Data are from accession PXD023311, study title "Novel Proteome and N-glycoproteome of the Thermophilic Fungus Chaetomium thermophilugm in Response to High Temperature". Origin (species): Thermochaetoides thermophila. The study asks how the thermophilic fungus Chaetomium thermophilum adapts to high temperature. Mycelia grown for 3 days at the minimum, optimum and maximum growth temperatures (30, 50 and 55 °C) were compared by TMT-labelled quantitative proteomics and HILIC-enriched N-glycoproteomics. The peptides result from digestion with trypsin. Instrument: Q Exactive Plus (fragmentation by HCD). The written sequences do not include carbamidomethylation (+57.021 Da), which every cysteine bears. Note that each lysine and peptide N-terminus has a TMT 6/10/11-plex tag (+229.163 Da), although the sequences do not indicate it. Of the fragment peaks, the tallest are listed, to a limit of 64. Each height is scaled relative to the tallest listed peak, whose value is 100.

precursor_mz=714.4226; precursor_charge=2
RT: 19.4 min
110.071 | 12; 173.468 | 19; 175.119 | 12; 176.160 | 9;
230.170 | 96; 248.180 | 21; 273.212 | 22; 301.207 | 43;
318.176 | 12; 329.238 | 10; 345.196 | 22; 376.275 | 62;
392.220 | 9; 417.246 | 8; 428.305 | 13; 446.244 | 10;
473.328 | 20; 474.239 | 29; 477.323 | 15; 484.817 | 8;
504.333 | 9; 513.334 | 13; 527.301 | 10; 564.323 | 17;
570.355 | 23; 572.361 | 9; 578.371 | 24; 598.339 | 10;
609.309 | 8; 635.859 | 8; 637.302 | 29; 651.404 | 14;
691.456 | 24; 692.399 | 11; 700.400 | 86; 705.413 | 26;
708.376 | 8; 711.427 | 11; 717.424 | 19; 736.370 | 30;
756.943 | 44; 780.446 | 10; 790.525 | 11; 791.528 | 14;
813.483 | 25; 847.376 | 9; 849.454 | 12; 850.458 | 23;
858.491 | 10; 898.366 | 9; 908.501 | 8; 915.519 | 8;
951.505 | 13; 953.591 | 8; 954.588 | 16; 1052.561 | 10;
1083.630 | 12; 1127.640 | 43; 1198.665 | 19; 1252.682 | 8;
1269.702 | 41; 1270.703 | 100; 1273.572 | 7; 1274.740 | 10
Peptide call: APEALFGHK
Chance of being right: 0.99
Precursor error: -2.2 ppm
Matched intensity: 41%
Backbone bonds with an ion: 7 of 8
Taxon: Chaetomium thermophilum
Neutral mass: 1426.831 Da
Identified fragments: 110.07 (imm. H), 230.17 (cleaved tag), 273.21 (a1), 301.21 (b1), 376.28 (y1), 513.33 (y2), 527.30 (b3), 564.32 (y8++), 570.36 (y3), 598.34 (b4), 700.40 (y4-NH3), 705.41 (precursor-H2O++), 711.43 (b5), 717.42 (y4), 813.48 (y5-NH3), 858.49 (b6), 915.52 (b7), 1127.64 (y8)